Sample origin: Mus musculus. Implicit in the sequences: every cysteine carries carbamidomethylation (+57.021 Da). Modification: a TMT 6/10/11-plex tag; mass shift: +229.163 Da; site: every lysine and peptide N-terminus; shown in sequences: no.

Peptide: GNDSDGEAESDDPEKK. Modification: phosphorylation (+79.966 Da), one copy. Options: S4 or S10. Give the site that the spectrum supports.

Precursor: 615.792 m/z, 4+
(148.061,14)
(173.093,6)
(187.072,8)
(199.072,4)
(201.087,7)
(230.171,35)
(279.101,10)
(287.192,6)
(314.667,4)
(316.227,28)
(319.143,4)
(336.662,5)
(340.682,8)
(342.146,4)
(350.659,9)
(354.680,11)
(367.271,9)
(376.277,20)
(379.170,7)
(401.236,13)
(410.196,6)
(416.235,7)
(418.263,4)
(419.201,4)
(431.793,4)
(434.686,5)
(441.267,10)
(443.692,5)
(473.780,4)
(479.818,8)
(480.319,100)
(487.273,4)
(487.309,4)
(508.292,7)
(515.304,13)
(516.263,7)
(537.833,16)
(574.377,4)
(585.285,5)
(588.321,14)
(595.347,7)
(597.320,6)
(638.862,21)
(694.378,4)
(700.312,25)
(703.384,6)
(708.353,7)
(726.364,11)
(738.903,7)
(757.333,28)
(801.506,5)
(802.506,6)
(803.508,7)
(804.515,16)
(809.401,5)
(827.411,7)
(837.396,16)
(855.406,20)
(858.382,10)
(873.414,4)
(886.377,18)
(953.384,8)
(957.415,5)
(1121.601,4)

The assignment to S4 agrees with y7(2+) at 638.862, y8(2+) at 703.384 and y9(2+) at 738.903, while the assignment to S10 does not. GNDS[Phospho]DGEAESDDPEKK, modified at S4.

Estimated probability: 0.99
Peak assignments:
- y4(2+), 480.319
- whole tag, 230.171
- b6-98, 757.333
- b5-98, 700.312
- y7(2+), 638.862
- y1, 376.277
- b7-98, 886.377
- y5(2+), 537.833
- b2, 401.236
- y2(2+), 367.271
- internal GE, 187.072
- y9(2+), 738.903
- b3, 516.263
- internal EA, 201.087
- y6(2+), 595.347
- b1, 287.192
- y8(2+), 703.384
- internal EA-28, 173.093
- b8-98, 957.415
- b4-98, 585.285
- y8-18(2+), 694.378
- y3(2+), 431.793
- internal EK, 487.309